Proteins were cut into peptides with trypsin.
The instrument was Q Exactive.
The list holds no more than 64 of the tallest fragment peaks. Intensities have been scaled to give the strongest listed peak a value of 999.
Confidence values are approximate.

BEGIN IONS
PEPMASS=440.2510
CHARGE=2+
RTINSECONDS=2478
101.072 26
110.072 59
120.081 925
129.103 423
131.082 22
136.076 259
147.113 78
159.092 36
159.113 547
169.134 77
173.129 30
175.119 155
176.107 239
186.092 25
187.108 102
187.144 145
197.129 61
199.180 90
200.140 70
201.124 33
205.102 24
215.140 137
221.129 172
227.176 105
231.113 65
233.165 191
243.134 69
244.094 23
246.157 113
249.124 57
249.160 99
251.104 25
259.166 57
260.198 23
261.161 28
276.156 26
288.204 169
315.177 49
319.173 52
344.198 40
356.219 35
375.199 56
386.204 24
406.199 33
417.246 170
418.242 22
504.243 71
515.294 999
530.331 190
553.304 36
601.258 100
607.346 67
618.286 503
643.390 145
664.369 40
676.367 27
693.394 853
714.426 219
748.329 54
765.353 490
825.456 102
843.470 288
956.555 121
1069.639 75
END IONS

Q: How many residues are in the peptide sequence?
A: 7 residues.

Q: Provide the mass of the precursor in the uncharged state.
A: In daltons, 878.487, from (m/z − 1.00728) × 2.

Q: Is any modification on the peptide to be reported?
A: No reportable modification.

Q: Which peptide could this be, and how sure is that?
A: SVYIEIR
How sure: very strong, 98%
Alternative assignments: -

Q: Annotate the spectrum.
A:
- y1 +R, 175.119
- y2 +I, 288.204
- y3 +E, 417.246
- y4 +I, 530.331
- y5 +Y, 693.394
- b2 +SV, 187.108
- y5-NH3, 676.367
- a2, 159.113
- int IEI, 356.219
- int YIE, 406.199
- immonium Y, 136.076

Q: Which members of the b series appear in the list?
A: b2.